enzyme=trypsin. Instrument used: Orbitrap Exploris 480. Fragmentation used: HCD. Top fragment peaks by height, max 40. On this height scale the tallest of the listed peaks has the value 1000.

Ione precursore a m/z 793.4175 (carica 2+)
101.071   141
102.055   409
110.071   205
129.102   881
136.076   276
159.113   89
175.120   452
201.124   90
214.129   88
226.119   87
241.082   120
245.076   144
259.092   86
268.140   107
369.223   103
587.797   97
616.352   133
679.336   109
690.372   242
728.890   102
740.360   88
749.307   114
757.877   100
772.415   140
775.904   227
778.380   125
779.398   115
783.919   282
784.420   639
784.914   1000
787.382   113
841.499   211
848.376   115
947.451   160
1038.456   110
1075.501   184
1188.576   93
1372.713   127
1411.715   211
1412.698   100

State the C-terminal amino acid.
Arginine (R).

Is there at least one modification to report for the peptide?
Yep: carbamidomethylation on C10.

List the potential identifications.
GRALIQVVNC[+57.0215]NGER 99%

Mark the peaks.
784.914 [precursor-NH3++], 784.420 [precursor-H2O++], 175.120 [y1], 102.055 [immonium E], 1411.715 [b13], 1075.501 [y9], 947.451 [y8], 101.071 [immonium Q], 1372.713 [y12], 848.376 [y7], 749.307 [y6], 268.140 [b3-NH3], 1188.576 [y10], 214.129 [b2]

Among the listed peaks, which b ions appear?
b2 and b13.

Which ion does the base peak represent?
That peak, m/z 784.914, is precursor-NH3++: the whole peptide after loss of ammonia.